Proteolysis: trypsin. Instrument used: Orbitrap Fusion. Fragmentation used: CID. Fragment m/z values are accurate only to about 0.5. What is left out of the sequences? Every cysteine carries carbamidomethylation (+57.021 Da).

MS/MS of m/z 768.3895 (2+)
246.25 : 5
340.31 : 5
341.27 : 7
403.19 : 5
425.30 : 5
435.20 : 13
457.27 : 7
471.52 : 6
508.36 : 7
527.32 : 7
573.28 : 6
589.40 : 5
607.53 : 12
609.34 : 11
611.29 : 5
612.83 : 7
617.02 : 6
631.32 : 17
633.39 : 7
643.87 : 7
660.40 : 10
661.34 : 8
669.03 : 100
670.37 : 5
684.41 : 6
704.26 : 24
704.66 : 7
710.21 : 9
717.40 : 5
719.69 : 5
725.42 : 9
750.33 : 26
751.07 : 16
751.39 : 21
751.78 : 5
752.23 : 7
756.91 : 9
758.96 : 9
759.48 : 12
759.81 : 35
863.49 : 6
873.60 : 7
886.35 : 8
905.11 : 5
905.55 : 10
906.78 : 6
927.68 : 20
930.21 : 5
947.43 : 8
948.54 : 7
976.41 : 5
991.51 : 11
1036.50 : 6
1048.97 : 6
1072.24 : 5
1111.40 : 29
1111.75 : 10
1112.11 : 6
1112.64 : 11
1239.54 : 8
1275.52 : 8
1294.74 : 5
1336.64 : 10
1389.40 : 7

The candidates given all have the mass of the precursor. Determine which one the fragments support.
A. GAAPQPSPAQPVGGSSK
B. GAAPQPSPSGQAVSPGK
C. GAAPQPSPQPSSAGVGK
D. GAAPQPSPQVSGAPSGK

Answer: A

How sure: high
Fragment ions:
m/z 425.30: b5
m/z 435.20: y5
m/z 609.34: b7
m/z 631.32: y7
m/z 669.03: y14++
m/z 704.26: y15++
m/z 759.81: precursor-H2O++
m/z 905.55: b10
m/z 927.68: y10
m/z 1111.40: y12
m/z 1239.54: y13
m/z 1336.64: y14